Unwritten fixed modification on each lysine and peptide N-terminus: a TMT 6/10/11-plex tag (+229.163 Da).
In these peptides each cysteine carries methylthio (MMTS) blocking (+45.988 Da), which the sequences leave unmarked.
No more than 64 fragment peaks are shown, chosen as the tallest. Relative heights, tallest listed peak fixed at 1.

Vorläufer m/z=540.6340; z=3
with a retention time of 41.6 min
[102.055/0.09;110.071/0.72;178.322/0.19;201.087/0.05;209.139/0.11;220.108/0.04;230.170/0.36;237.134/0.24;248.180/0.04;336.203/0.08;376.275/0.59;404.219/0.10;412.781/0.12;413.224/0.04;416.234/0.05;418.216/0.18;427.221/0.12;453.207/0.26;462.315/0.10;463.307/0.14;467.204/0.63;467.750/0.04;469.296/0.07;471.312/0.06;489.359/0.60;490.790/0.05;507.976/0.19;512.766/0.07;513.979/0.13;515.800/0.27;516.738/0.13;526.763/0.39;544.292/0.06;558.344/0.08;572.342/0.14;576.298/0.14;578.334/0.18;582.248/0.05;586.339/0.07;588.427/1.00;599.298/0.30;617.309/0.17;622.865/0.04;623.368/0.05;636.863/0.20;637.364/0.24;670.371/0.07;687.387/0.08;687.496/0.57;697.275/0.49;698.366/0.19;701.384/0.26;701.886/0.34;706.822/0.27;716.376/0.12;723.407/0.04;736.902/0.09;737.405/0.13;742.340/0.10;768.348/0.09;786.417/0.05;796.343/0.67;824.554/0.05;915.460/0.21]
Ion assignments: 376.275: y1; 489.359: y2; 588.427: y3; 687.496: y4; 824.554: y5; 412.781: y5++; 462.315: y6++; 582.248: b3; 697.275: b4; 796.343: b5; 467.204: b6++; 516.738: b7++; 599.298: b4-H3PO4; 698.366: b5-H3PO4; 418.216: b6-H3PO4++; 467.750: b7-H3PO4++; 768.348: a5; 507.976: p-H3PO4+++; 209.139: int(VH-CO); 237.134: int(VH); 336.203: int(VHV); 110.071: imm H; 230.170: tag ion
First choice: S[Phospho]GQDVHVVLK
Match probability: 99%
PTMs: phosphorylation on S1; Monoisotopic mass: 1618.8850 Da; Mass error: -2.9 ppm; Intensity explained: 58%; Backbone bonds with an ion: 7 of 9; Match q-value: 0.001; Observed mass: 1618.880 Da; Cleavage: one end was not made by the enzyme

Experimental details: Biological source: Mus musculus. Recorded for this sample: strain: C57BL/6J; material: quadriceps muscle; extract: TiO2 phosphopeptide enrichment (acetyl-lysine flow-through); sex: female; mixed groups: young, aged, aged + Corylin, pooled reference. The digest was prepared with trypsin. These spectra were measured on Orbitrap Fusion Lumos.